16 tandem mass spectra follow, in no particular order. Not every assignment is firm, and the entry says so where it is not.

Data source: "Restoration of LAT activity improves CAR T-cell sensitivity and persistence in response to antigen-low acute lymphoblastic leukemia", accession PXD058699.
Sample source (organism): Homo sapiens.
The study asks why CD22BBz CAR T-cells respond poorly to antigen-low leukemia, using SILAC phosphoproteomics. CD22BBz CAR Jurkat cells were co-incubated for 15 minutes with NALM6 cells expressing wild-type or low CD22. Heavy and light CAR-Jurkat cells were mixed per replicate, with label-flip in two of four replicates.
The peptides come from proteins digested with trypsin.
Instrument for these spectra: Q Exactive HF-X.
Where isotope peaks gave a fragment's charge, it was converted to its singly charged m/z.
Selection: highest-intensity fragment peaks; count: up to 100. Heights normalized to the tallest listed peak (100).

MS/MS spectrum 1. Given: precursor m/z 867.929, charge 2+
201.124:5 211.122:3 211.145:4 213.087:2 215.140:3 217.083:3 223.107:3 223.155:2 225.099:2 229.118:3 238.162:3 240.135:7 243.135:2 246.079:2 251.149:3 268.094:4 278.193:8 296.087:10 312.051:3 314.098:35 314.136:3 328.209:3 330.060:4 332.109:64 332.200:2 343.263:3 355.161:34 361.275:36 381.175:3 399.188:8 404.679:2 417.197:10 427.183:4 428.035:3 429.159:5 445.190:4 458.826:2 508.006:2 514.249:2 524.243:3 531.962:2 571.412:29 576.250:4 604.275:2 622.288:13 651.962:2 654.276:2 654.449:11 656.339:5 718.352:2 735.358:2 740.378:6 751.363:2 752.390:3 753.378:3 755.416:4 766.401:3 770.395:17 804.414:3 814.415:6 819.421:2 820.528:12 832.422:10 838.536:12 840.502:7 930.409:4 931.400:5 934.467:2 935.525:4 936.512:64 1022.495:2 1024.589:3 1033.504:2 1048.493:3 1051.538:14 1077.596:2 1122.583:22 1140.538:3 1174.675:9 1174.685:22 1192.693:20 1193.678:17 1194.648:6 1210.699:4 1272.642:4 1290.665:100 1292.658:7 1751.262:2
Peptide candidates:
1. ESDLPAADPST(+79.97)PIPLK(+4.03) - 0.95
2. ESDLPAADPS(+79.97)TPIPLK(+4.03) - 0.05
Too few site-determining ions to place the modification firmly.
Cleavages seen: 8 of 15
Fragment matches under the best match:
361.275  y3 +PLK(+4.03)
571.412  y5 +PI
936.512  y8 +PST(+79.97)
1051.538  y9 +D
1122.583  y10 +A
1290.665  y12 +PA
217.083  b2 +ES
332.109  b3 +D
445.190  b4 +L
343.263  y3-H2O
654.449  y6-H3PO4
838.536  y8-H3PO4
1024.589  y10-H3PO4
1192.693  y12-H3PO4
314.098  b3-H2O
427.183  b4-H2O
417.197  a4
201.124  internal DL-CO
211.145  internal LP
213.087  internal DP
229.118  internal DL
240.135  internal PAA
355.161  internal PAAD

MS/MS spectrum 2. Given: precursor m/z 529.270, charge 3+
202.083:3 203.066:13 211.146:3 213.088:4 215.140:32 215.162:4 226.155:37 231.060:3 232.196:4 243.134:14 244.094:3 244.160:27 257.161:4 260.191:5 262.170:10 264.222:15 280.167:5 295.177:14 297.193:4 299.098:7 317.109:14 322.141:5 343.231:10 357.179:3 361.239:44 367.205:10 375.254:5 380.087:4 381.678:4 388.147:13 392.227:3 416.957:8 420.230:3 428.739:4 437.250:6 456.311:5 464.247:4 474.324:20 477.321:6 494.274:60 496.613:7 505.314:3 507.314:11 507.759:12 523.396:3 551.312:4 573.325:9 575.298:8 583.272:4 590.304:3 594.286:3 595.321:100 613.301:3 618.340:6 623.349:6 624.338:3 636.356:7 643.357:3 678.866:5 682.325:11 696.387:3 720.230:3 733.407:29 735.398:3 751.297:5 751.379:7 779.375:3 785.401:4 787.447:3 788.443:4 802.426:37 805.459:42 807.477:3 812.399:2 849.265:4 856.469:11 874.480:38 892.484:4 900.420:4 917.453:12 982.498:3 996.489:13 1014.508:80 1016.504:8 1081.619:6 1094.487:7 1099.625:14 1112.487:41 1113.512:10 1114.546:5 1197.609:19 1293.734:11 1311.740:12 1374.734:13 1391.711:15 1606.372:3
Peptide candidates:
1. LEK(+4.03)VPDS(+79.97)PENELK(+4.03) - 0.99
Cleavages seen: 7 of 12; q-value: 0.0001
Fragment matches:
264.222  y2 +LK(+4.03)
507.314  y4 +NE
636.356  y5 +E
733.407  y6 +P
367.205  y6++
1112.487  y9 +PDS(+79.97)
243.134  b2 +LE
375.254  b3 +K(+4.03)
474.324  b4 +V
618.340  y5-H2O
802.426  y7-H3PO4
917.453  y8-H3PO4
1014.508  y9-H3PO4
1094.487  y9-H2O
507.759  y9-H3PO4++
623.349  y11-H3PO4++
1374.734  y12-H3PO4
456.311  b4-H2O
215.140  a2
496.613  p-H3PO4+++
343.231  internal EK(+4.03)V-H2O
357.179  internal NEL
361.239  internal EK(+4.03)V
380.087  internal PDS(+79.97)
583.272  internal PENEL
720.230  internal PDS(+79.97)PEN

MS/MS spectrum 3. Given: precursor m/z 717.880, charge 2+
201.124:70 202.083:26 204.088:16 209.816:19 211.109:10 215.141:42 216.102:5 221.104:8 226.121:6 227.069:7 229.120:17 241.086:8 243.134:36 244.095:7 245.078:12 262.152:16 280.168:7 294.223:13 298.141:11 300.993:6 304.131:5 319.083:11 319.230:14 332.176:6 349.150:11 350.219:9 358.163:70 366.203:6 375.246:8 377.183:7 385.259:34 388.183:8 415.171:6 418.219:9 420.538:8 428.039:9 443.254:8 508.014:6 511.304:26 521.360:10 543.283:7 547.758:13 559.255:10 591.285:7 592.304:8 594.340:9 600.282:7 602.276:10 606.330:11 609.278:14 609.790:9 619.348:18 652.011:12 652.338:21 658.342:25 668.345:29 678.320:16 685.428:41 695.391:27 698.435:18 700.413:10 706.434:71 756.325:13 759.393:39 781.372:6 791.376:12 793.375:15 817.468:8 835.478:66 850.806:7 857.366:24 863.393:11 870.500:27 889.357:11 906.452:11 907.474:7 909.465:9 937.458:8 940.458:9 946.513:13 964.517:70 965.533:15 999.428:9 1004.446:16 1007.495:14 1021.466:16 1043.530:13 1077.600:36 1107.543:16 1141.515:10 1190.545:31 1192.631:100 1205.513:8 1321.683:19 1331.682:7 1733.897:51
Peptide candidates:
1. IEDLEEGQQVIR(+6.02) - 0.99
Cleavages seen: 8 of 11; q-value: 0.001
Fragment matches:
294.223  y2 +IR(+6.02)
521.360  y4 +QV
706.434  y6 +GQ
835.478  y7 +E
964.517  y8 +E
1077.600  y9 +L
1192.631  y10 +D
1321.683  y11 +E
243.134  b2 +IE
358.163  b3 +D
600.282  b5 +LE
817.468  y7-H2O
946.513  y8-H2O
652.338  y11-H2O++
215.141  a2

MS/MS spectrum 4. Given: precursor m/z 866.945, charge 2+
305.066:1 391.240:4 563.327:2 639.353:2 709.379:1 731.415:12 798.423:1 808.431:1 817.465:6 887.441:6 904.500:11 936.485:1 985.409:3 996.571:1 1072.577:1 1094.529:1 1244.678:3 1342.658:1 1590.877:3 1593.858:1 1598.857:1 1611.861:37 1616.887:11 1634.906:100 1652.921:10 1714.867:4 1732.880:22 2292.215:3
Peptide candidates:
1. R(+6.02)IDFTPVS(+79.97)PAPSPTR(+6.02) - 0.90
Cleavages seen: 4 of 14; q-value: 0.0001
Fragment matches:
563.327  y5
731.415  y7 +PA
1094.529  y10 +PVS(+79.97)
1342.658  y12 +FT
391.240  b3 +R(+6.02)ID
639.353  b5 +FT
996.571  y10-H3PO4
1244.678  y12-H3PO4
817.465  b7-H2O
904.500  b8-H3PO4
1072.577  b10-H3PO4
1732.880  p

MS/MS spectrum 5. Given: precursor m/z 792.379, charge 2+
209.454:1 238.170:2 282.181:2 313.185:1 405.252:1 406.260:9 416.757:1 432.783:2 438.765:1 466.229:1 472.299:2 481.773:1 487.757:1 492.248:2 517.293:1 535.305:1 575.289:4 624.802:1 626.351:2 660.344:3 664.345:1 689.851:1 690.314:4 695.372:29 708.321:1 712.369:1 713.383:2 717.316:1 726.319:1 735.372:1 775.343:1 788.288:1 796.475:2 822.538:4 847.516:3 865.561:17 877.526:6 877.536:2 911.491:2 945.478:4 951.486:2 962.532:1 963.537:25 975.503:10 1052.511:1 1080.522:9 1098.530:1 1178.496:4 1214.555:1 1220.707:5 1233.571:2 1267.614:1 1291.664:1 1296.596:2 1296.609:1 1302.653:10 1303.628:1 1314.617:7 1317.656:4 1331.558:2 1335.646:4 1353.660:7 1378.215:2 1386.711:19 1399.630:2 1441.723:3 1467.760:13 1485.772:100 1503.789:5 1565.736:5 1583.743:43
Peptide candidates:
1. AR(+6.02)EET(+79.97)DK(+4.03)EEPASK(+4.03) - 0.90
Cleavages seen: 8 of 12; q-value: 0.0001
Fragment matches:
238.170  y2 +SK(+4.03)
406.260  y4 +PA
535.305  y5 +E
664.345  y6 +E
796.475  y7 +K(+4.03)
911.491  y8 +D
492.248  b4
788.288  b6 +T(+79.97)D
1178.496  b9 +K(+4.03)EE
717.316  b12++ +PAS
517.293  y5-H2O
575.289  b5-H3PO4
690.314  b6-H3PO4
951.486  b8-H3PO4
1080.522  b9-H3PO4
624.802  b11-H3PO4++
1335.646  b12-H3PO4
708.321  b12-H2O++
1583.743  p

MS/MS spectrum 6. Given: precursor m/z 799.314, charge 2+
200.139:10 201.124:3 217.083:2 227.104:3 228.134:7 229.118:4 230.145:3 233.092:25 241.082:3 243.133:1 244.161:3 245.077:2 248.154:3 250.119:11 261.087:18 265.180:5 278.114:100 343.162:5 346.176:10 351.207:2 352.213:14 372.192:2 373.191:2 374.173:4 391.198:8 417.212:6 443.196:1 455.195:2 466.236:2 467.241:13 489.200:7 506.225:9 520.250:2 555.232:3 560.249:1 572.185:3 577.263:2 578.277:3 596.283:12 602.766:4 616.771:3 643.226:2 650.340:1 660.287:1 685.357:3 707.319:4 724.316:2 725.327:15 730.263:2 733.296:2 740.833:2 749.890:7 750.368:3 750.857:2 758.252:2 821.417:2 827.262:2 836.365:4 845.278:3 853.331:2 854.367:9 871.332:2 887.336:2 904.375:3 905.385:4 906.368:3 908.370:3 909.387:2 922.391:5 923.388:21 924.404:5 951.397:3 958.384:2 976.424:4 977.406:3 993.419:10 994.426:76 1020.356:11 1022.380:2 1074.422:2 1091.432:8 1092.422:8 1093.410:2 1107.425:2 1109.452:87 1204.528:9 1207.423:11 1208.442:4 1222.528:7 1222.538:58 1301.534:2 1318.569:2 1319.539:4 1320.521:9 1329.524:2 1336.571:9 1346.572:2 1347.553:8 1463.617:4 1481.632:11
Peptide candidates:
1. YNLDAS(+79.97)EEEDSNK(+4.03) - 0.99
Cleavages seen: 10 of 12; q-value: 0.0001
Fragment matches:
265.180  y2 +NK(+4.03)
352.213  y3 +S
467.241  y4 +D
596.283  y5 +E
725.327  y6 +E
854.367  y7 +E
1207.423  y10 +DAS(+79.97)
1320.521  y11 +L
278.114  b2 +YN
391.198  b3 +L
506.225  b4 +D
577.263  b5 +A
248.154  y2-NH3
578.277  y5-H2O
707.319  y6-H2O
836.365  y7-H2O
923.388  y8-H3PO4
994.426  y9-H3PO4
1109.452  y10-H3PO4
555.232  y10-H3PO4++
1222.538  y11-H3PO4
1336.571  y12-H3PO4
261.087  b2-NH3
373.191  b3-H2O
374.173  b3-NH3
489.200  b4-NH3
904.375  b8-H3PO4
250.119  a2
200.139  internal NL-CO
201.124  internal LD-CO
217.083  internal ED-CO
228.134  internal NL
229.118  internal LD
245.077  internal ED
343.162  internal NLD
905.385  b8-H3PO4 iso1

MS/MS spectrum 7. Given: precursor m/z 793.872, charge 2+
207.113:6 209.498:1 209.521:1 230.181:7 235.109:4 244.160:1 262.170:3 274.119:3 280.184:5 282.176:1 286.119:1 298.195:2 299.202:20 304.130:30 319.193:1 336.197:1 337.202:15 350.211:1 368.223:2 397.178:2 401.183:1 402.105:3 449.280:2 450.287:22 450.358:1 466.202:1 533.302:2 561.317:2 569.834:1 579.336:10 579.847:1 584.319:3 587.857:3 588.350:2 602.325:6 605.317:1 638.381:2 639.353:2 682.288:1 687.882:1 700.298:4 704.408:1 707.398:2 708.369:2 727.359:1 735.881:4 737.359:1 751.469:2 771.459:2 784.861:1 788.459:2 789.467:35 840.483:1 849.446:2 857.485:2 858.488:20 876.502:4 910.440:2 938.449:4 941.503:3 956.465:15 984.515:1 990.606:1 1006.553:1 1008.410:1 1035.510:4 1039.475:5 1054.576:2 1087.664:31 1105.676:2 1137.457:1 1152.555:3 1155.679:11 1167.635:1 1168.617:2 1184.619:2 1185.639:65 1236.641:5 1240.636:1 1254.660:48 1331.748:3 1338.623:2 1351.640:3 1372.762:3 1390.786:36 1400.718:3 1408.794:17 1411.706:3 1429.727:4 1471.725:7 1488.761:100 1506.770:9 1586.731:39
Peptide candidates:
1. SFS(+79.97)PK(+4.03)S(+79.97)PLELGEK(+4.03) - 0.98
Cleavages seen: 8 of 12; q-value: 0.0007
Fragment matches:
280.184  y2 +EK(+4.03)
337.202  y3 +G
450.287  y4 +L
579.336  y5 +E
789.467  y7 +PL
956.465  y8 +S(+79.97)
1185.639  y10 +PK(+4.03)
235.109  b2 +SF
402.105  b3 +S(+79.97)
1008.410  b8
1137.457  b9 +E
262.170  y2-H2O
319.193  y3-H2O
561.317  y5-H2O
771.459  y7-H2O
858.488  y8-H3PO4
938.449  y8-H2O
990.606  y9-H3PO4
1087.664  y10-H3PO4
1167.635  y10-H2O
1168.617  y10-NH3
584.319  y10-H2O++
1254.660  y11-H3PO4
304.130  b3-H3PO4
401.183  b4-H3PO4
533.302  b5-H3PO4
700.298  b6-H3PO4
910.440  b8-H3PO4
1039.475  b9-H3PO4
1152.555  b10-H3PO4
1338.623  b12-H3PO4
207.113  a2
784.861  p-H2O++
1586.731  p
230.181  internal PK(+4.03)
397.178  internal S(+79.97)PK(+4.03)

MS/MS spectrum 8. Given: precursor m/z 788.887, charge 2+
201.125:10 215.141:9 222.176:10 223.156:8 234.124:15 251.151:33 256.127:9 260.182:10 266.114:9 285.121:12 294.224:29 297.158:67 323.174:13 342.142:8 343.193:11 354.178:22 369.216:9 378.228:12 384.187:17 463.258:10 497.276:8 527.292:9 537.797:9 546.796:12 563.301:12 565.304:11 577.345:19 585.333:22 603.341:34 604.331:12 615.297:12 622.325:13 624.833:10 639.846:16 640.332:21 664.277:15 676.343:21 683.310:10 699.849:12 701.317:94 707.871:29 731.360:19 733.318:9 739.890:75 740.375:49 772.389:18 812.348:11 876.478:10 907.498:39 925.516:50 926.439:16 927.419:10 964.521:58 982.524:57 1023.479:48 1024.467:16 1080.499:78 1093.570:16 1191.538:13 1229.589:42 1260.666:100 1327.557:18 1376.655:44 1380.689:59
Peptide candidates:
1. LSPAQGPPQPQSS(+79.97)AK(+4.03) - 0.70
2. LSPAQGPPQPQS(+79.97)SAK(+4.03) - 0.30
Too few site-determining ions to place the modification firmly.
Fragment matches under the best match:
222.176  y2 +AK(+4.03)
701.317  y6
926.439  y8 +PQ
1023.479  y9 +P
1080.499  y10 +G
1376.655  y13 +PAQ
201.125  b2 +LS
369.216  b4 +PA
497.276  b5 +Q
876.478  b9
378.228  y4-H3PO4
603.341  y6-H3PO4
683.310  y6-H2O
812.348  y7-NH3
925.516  y9-H3PO4
463.258  y9-H3PO4++
982.524  y10-H3PO4
1191.538  y11-NH3
639.846  y13-H3PO4++
739.890  p-H3PO4++
297.158  internal PAQ
323.174  internal PPQ
354.178  internal QPQ
384.187  internal SPAQ

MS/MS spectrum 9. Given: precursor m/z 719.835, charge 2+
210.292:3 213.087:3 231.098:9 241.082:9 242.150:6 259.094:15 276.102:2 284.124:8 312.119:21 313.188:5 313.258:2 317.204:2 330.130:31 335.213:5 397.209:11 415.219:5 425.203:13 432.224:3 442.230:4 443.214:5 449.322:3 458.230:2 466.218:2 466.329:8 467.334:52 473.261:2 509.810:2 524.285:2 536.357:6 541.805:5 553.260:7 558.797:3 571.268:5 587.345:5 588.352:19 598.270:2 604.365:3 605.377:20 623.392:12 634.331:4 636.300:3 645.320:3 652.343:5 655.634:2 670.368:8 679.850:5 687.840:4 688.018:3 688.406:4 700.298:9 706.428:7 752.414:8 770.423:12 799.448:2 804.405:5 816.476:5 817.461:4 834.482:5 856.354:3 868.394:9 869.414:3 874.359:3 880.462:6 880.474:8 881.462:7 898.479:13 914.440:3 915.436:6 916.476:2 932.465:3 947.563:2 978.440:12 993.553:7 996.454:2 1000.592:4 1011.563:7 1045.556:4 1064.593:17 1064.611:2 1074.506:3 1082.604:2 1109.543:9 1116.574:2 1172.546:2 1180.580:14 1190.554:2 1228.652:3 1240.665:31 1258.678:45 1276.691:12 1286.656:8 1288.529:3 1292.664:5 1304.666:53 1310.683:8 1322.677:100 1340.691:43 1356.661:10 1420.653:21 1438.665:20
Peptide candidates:
1. EEALQM(+15.99)SS(+79.97)PGR(+6.02)K(+4.03) - 0.99
Cleavages seen: 8 of 11; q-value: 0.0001
Fragment matches:
313.258  y2 +R(+6.02)K(+4.03)
467.334  y4 +PG
634.331  y5 +S(+79.97)
868.394  y7 +M(+15.99)S
996.454  y8 +Q
1109.543  y9 +L
1180.580  y10 +A
259.094  b2 +EE
330.130  b3 +A
443.214  b4 +L
571.268  b5 +Q
1288.529  b11
449.322  y4-H2O
536.357  y5-H3PO4
623.392  y6-H3PO4
770.423  y7-H3PO4
804.405  y7-CH4SO
898.479  y8-H3PO4
932.465  y8-CH4SO
978.440  y8-H2O
1011.563  y9-H3PO4
1082.604  y10-H3PO4
1116.574  y10-CH4SO
541.805  y10-H3PO4++
241.082  b2-H2O
312.119  b3-H2O
425.203  b4-H2O
553.260  b5-H2O
700.298  b6-H2O
874.359  b8-H3PO4
1190.554  b11-H3PO4
231.098  a2
415.219  a4
687.840  p-CH4SO++
1438.665  p
313.188  internal ALQ
317.204  internal PGR(+6.02)
442.230  internal EALQ

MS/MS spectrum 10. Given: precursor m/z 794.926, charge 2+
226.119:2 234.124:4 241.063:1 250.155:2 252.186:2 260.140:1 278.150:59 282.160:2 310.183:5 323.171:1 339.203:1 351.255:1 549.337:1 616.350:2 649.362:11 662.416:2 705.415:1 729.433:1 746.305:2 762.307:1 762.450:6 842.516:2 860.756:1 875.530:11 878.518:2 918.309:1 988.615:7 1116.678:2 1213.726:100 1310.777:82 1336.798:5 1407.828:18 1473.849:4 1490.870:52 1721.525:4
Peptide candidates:
1. T(+79.97)PPPQILLPLEER(+6.02) - 0.99
Cleavages seen: 9 of 12; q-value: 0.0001
Fragment matches:
310.183  y2 +ER(+6.02)
649.362  y5 +PLE
762.450  y6 +L
875.530  y7 +L
988.615  y8 +I
1116.678  y9 +Q
1213.726  y10 +P
1310.777  y11 +P
1407.828  y12 +P
278.150  b3-H3PO4
616.350  b6-H3PO4
729.433  b7-H3PO4
842.516  b8-H3PO4
226.119  internal PQ
323.171  internal PPQ
339.203  internal PQI
549.337  internal PPQIL

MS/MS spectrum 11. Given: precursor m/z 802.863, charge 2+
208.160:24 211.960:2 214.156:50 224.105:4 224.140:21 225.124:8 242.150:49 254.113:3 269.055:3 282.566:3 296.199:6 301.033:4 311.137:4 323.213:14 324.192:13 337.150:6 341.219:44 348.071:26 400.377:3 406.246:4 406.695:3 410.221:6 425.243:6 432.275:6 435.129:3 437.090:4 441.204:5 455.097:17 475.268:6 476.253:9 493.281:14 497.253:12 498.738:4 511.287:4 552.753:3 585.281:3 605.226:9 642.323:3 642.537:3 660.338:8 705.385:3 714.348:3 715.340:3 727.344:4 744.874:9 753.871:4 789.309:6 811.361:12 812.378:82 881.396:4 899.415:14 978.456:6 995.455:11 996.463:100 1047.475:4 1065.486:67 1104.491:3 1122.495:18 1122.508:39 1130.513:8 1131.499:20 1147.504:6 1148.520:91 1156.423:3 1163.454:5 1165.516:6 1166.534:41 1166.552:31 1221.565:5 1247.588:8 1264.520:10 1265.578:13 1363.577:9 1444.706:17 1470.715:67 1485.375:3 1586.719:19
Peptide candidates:
1. QLVTS(+79.97)PSPMSSSDGK(+4.03) - 0.99
Cleavages seen: 9 of 14; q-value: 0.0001
Fragment matches:
208.160  y2 +GK(+4.03)
410.221  y4 +SD
497.253  y5 +S
812.378  y8 +PMS
406.695  y8++
899.415  y9 +S
996.463  y10 +P
498.738  y10++
1163.454  y11 +S(+79.97)
1264.520  y12 +T
1363.577  y13 +V
242.150  b2 +QL
341.219  b3 +V
881.396  y9-H2O
441.204  y9-H2O++
978.456  y10-H2O
1065.486  y11-H3PO4
1166.534  y12-H3PO4
224.140  b2-H2O
225.124  b2-NH3
323.213  b3-H2O
324.192  b3-NH3
425.243  b4-NH3
511.287  b5-H3PO4
214.156  a2
753.871  p-H3PO4++
269.055  internal TS(+79.97)
605.226  internal PMSSSD

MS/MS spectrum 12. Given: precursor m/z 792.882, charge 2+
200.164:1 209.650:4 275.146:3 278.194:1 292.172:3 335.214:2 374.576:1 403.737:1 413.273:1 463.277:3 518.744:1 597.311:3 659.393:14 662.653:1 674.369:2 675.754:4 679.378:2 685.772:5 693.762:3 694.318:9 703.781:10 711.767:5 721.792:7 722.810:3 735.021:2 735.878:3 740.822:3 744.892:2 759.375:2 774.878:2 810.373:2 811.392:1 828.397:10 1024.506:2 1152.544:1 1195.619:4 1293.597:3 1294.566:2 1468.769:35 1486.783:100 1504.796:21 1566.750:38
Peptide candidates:
1. ER(+6.02)PSGPES(+79.97)PVQGPR(+6.02) - 0.99
Cleavages seen: 6 of 13; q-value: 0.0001
Fragment matches:
278.194  y2 +PR(+6.02)
335.214  y3 +G
463.277  y4 +Q
659.393  y6 +PV
1293.597  y12
292.172  b2 +ER(+6.02)
759.375  b7
1195.619  y12-H3PO4
679.378  y13-H3PO4++
275.146  b2-NH3
828.397  b8-H3PO4

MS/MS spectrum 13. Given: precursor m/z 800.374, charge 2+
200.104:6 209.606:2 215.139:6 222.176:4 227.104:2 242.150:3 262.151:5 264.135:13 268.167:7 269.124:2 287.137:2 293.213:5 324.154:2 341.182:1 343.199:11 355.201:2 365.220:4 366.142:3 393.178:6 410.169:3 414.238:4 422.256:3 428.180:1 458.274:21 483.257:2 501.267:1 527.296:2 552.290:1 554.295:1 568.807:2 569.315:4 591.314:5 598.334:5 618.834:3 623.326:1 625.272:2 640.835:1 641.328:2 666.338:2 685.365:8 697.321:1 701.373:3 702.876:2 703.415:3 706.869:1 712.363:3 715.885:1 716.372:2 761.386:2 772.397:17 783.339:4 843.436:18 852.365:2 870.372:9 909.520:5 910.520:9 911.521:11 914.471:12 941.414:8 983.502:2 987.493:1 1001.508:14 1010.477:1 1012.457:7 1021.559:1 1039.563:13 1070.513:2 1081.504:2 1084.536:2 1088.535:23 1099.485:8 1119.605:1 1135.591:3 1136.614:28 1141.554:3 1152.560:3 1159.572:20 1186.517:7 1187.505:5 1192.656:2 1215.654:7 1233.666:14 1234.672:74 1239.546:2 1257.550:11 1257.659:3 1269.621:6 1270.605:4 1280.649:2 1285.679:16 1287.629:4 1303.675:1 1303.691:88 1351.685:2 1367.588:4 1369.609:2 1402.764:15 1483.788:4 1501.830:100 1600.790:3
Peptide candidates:
1. TLQASSAASSAS(+79.97)PVSR - 0.99
Cleavages seen: 12 of 15; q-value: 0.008
Fragment matches:
262.151  y2 +SR
458.274  y4 +PV
625.272  y5 +S(+79.97)
783.339  y7 +SA
870.372  y8 +S
941.414  y9 +A
1012.457  y10 +A
1099.485  y11 +S
1186.517  y12 +S
1257.550  y13 +A
215.139  b2 +TL
343.199  b3 +Q
414.238  b4 +A
501.267  b5 +S
1239.546  b13
527.296  y5-H3PO4
598.334  y6-H3PO4
685.365  y7-H3PO4
772.397  y8-H3PO4
852.365  y8-H2O
843.436  y9-H3PO4
914.471  y10-H3PO4
1001.508  y11-H3PO4
1088.535  y12-H3PO4
1159.572  y13-H3PO4
1287.629  y14-H3PO4
1367.588  y14-H2O
483.257  b5-H2O
641.328  b7-H2O
712.363  b8-H2O
1141.554  b13-H3PO4
269.124  internal QAS-H2O
287.137  internal QAS

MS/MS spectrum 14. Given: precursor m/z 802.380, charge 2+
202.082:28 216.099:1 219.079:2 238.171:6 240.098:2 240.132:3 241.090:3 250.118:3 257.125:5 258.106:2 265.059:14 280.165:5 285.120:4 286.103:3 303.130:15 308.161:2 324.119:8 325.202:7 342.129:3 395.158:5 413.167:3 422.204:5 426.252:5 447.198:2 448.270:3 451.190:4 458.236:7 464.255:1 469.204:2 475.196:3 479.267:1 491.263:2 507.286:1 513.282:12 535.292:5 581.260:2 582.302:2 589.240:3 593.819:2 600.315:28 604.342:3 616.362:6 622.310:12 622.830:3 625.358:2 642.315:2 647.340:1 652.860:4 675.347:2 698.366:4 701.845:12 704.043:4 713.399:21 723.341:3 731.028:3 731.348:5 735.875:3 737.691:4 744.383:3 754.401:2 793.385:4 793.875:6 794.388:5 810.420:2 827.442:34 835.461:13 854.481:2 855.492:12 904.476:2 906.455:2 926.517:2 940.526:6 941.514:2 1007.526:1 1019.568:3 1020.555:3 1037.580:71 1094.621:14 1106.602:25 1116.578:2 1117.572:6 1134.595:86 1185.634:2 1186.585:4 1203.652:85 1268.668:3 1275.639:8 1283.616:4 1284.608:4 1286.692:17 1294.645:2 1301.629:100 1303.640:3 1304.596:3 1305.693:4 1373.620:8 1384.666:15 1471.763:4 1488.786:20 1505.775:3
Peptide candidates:
1. SNTPS(+79.97)PLNLSSTSSK(+4.03) - 0.99
Cleavages seen: 11 of 14; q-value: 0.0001
Fragment matches:
238.171  y2 +SK(+4.03)
325.202  y3 +S
426.252  y4 +T
513.282  y5 +S
600.315  y6 +S
713.399  y7 +L
827.442  y8 +N
940.526  y9 +L
1037.580  y10 +P
1301.629  y12 +PS(+79.97)
701.845  y13++ +T
202.082  b2 +SN
303.130  b3 +T
582.302  y6-H2O
810.420  y8-NH3
1019.568  y10-H2O
1020.555  y10-NH3
1106.602  y11-H3PO4
1203.652  y12-H3PO4
1283.616  y12-H2O
1284.608  y12-NH3
642.315  y12-H2O++
1384.666  y13-H2O
652.860  y13-H3PO4++
285.120  b3-H2O
286.103  b3-NH3
469.204  b5-H3PO4
793.875  p-NH3++
216.099  internal NT
265.059  internal PS(+79.97)
475.196  internal PS(+79.97)PL
589.240  internal PS(+79.97)PLN

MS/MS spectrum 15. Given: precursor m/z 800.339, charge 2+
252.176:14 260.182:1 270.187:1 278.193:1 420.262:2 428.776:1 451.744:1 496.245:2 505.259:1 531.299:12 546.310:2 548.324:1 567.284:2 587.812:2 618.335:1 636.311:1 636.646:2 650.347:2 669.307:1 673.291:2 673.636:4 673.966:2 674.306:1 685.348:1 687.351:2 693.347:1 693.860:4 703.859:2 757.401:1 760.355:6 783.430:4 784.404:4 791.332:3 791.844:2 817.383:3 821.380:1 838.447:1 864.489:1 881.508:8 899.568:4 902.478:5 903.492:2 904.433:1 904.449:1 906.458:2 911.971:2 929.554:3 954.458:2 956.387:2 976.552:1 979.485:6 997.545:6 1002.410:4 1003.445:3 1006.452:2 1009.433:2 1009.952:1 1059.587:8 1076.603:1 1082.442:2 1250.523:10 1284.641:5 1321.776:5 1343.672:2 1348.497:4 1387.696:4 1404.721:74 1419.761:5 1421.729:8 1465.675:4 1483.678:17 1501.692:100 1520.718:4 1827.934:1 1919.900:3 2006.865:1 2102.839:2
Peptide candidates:
1. ASVR(+6.02)GS(+79.97)SEEDEDAR(+6.02) - 0.70
Fragment matches:
252.176  y2 +AR(+6.02)
496.245  y4 +ED
956.387  y8
420.262  b4
1348.497  b12
546.310  b6-H3PO4
1006.452  b10-H3PO4
1250.523  b12-H3PO4
791.332  p-H2O++

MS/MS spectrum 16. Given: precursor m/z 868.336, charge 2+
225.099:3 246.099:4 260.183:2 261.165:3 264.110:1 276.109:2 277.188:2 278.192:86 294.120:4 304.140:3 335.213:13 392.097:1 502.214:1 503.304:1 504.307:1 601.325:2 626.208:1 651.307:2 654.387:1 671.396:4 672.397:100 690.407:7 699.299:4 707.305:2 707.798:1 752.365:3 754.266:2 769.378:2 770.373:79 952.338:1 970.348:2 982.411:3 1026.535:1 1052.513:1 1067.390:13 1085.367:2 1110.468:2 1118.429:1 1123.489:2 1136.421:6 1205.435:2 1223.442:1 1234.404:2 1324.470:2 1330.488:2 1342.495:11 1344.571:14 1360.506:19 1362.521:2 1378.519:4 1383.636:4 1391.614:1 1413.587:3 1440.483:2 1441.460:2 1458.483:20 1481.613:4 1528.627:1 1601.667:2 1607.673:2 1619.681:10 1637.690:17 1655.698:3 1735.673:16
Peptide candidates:
1. HSS(+79.97)PHQSEDEEDPR(+6.02) - 0.99
Cleavages seen: 7 of 13; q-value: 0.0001
Fragment matches:
278.192  y2 +PR(+6.02)
651.307  y5 +EED
982.411  y8 +SED
1110.468  y9 +Q
1344.571  y11 +PH
225.099  b2 +HS
392.097  b3 +S(+79.97)
626.208  b5 +PH
754.266  b6 +Q
970.348  b8 +SE
1085.367  b9 +D
1458.483  b12 +EED
260.183  y2-H2O
261.165  y2-NH3
1413.587  y12-H3PO4
707.305  y12-H3PO4++
294.120  b3-H3PO4
952.338  b8-H2O
1360.506  b12-H3PO4
1440.483  b12-H2O
1441.460  b12-NH3
1735.673  p